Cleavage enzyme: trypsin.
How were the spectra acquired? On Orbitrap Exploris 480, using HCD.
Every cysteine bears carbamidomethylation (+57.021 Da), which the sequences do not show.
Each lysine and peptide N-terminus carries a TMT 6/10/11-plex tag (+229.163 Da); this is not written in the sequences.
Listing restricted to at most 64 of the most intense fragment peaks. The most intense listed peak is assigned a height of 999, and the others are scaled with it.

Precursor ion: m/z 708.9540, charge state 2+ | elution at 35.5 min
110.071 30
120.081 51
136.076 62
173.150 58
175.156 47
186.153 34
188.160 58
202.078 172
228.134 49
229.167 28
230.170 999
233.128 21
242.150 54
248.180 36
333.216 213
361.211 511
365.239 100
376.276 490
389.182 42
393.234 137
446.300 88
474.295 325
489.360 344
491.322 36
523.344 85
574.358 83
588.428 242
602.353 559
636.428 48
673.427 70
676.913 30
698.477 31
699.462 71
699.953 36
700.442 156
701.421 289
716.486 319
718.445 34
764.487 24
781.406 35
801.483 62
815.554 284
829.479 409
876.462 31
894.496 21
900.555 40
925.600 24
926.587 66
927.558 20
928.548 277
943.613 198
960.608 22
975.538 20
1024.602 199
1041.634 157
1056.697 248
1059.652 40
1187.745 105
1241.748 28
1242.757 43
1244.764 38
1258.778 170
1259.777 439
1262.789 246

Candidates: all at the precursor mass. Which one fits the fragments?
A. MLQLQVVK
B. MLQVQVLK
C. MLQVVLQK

Option B, MLQVQVLK. The number of matched b and y ions is 8 for A, 14 for B and 10 for C.

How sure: 99%
Fragment matches:
m/z 228.13: internal-QV
m/z 230.17: intact tag
m/z 242.15: internal-LQ
m/z 333.22: a1
m/z 361.21: b1
m/z 376.28: y1
m/z 446.30: a2
m/z 474.30: b2
m/z 489.36: y2
m/z 574.36: a3
m/z 588.43: y3
m/z 602.35: b3
m/z 673.43: a4
m/z 698.48: y4-18
m/z 699.46: y4-17
m/z 699.95: precursor-18^2
m/z 700.44: precursor-17^2
m/z 701.42: b4
m/z 716.49: y4
m/z 801.48: a5
m/z 815.55: y5
m/z 829.48: b5
m/z 900.56: a6
m/z 926.59: y6-17
m/z 928.55: b6
m/z 943.61: y6
m/z 1024.60: b7-17
m/z 1041.63: b7
m/z 1056.70: y7